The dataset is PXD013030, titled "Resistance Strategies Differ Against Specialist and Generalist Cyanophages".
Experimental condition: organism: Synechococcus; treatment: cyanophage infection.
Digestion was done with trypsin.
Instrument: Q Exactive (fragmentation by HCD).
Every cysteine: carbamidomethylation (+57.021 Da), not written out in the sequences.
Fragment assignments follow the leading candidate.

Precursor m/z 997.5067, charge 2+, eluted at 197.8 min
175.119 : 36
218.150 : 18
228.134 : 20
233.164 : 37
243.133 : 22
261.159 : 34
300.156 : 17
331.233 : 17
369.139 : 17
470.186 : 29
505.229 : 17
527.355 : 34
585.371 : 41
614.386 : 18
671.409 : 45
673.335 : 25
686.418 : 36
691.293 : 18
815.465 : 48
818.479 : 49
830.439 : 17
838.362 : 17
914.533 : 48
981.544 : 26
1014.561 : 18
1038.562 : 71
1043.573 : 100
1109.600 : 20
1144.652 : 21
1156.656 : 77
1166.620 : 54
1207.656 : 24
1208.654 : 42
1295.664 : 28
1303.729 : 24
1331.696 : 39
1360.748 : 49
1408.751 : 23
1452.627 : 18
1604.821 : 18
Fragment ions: y1+ (175.119); y5+ (585.371); y6+ (686.418); y7+ (815.465); y8+ (914.533); y9+ (1043.573); y10+ (1156.656); y11+ (1303.729); y12+ (1360.748); y14+ (1604.821); b2+ (261.159); b4+ (505.229); b6+ (691.293); b7+ (838.362); a2+ (233.164); int. LE (243.133)
Ranked matches:
- FLEDEGFIEVETPVLTR (confidence 0.99)
Elemental formula: C91H140N20O30 | Monoisotopic mass: 1993.0044 Da | Matched intensity: 47%